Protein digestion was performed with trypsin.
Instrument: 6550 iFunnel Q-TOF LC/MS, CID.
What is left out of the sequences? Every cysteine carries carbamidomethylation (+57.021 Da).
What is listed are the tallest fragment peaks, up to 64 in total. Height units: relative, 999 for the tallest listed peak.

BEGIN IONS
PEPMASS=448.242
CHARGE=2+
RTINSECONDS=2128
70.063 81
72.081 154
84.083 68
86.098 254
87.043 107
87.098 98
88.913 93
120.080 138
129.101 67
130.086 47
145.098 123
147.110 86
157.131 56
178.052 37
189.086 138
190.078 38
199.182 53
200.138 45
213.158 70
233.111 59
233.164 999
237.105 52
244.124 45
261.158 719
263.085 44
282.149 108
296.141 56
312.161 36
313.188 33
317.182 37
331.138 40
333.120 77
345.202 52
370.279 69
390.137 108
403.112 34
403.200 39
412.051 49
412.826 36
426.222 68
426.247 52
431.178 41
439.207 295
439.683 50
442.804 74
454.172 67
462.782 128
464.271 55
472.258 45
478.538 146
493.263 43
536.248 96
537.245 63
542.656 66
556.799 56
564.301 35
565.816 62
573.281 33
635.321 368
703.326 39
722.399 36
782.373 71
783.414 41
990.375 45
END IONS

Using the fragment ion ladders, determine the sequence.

The precursor is at m/z 448.242, its charge is 2+, and its neutral mass is 894.469 Da.

Here is the y series, read from the C-terminus and starting from water plus a proton (19.018):
y1 147.110: +128.092 = K
y(n) 536.248: +389.138 = a gap that this step does not resolve
y(n) 782.373: +246.125 = possibly F + V (order not shown)
Beyond the last y ion, up to the whole peptide (MH+): 113.10 = L/I

Take a proton (1.007) as the start and read the b series from the N-terminus:
b2 261.158: +260.151 = possibly F + L/I (order not shown)
b(n) 635.321: +374.163 = a gap that this step does not resolve
Subtract the last b ion from the whole peptide (MH+, less water): 242.15 = possibly E + L/I, or K + N (order not shown)

The complement of y 782.373 lies 147.05 from b 261.158: F
The complement of y 536.248 lies 99.08 from b 261.158: V
The complement of y 536.248 lies 275.09 from b 635.321: possibly M(+15.99) + Q (order not shown)
The complement of y 147.110 lies 114.05 from b 635.321: N

These singly charged ions give only part of the sequence: LFV{275.09}NK. Mass does not tell L from I, so L stands for either.

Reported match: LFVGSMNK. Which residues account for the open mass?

GSM accounts for the 275.09 gap (calc. 275.094).
Whole peptide: calculated 894.463 Da, measured 894.469.

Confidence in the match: 98%
Fragment ions: 233.164 = a2 | 261.158 = b2 | 635.321 = b6 | 86.098 = Imm-L/I | 72.081 = Imm-V | 120.080 = Imm-F | 536.248 = y5 | 147.110 = y1 | 333.120 = int(SMN) | 782.373 = y7 | 129.101 = y1-H2O | 130.086 = y1-NH3 | 244.124 = y2-NH3